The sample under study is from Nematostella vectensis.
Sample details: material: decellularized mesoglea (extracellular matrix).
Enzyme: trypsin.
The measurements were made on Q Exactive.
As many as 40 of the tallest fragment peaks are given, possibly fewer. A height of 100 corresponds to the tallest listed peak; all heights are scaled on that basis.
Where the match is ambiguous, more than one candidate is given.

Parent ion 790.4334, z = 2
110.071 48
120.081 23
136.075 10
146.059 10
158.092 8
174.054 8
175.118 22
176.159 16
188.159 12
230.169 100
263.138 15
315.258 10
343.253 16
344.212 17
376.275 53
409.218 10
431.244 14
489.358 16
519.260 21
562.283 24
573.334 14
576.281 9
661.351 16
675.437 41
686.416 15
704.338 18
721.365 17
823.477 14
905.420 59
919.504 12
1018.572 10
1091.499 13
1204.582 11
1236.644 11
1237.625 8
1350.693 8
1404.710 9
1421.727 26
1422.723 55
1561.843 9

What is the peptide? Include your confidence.
(tmt)-NSMVEDWLK(tmt)
Confidence in the match: 99%

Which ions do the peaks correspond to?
{"230.169": "intact tag", "344.212": "b1", "376.275": "y1", "431.244": "b2", "489.358": "y2", "562.283": "b3", "661.351": "b4", "675.437": "y3", "905.420": "b6", "919.504": "y5", "1018.572": "y6", "1091.499": "b7", "1204.582": "b8", "1236.644": "y8"}